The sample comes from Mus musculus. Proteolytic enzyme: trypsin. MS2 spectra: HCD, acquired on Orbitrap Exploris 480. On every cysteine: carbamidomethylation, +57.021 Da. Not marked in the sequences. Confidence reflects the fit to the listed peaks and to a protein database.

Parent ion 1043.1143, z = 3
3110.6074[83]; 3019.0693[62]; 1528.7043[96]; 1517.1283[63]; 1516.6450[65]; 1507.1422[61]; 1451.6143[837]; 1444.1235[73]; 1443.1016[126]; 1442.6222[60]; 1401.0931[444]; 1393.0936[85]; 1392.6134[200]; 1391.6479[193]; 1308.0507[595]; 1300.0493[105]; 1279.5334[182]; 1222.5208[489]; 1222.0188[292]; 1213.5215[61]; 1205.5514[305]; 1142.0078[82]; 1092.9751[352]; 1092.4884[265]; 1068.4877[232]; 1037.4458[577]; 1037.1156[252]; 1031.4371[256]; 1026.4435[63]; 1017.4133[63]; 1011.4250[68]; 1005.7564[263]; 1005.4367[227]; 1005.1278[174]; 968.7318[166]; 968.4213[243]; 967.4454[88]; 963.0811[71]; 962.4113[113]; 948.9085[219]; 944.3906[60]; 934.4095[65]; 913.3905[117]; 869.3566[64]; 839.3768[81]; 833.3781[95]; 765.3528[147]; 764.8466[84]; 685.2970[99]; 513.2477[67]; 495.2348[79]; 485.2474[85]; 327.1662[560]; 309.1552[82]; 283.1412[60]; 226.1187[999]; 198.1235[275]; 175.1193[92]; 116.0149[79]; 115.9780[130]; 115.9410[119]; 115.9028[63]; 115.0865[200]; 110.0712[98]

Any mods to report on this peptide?
No modification to report.

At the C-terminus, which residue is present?
Arginine (R).

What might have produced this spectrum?
PQTWGDCVTWACHHWHTQYCNNIR (confident, 99%)

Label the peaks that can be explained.
b2	226.1187
y22^2	1451.6143
y20^2	1308.0507
precursor-NH3^3	1037.4458
b3	327.1662
y18^2 isotope	1222.5208
y21^2	1401.0931
y9	1205.5514
y18^2	1222.0188
a2	198.1235
y16^2	1092.4884
precursor-H2O^3	1037.1156
y8	1068.4877
y14^2	948.9085
y10	1391.6479
y19^2	1279.5334
y11^2 isotope	765.3528
y22-NH3^2	1443.1016
y13^2	913.3905
b6	685.2970
immonium H	110.0712
y11	1528.7043
y12^2	833.3781
y1	175.1193
y7	967.4454
y11^2	764.8466
b3-H2O	309.1552
y17^2	1142.0078
y6	839.3768
b4-H2O	495.2348
b4	513.2477
y23-NH3^2	1507.1422
b10-H2O	1213.5215
y22-H2O^2	1442.6222
b8	944.3906

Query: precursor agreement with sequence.
The mass error is +0.8 ppm, as the calculated m/z is 1043.1134.

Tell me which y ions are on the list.
y1, y6, y7, y8, y9, y10, y11, y12, y13, y14, y16, y17, y18, y19, y20, y21 and y22.

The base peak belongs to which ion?
At m/z 226.1187 the ion is b2, which denotes the first 2 residues (PQ), charge 1+.

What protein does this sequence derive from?
Ubiquitin-like modifier-activating enzyme 1 (Uba1, Q02053), residues 700 to 723.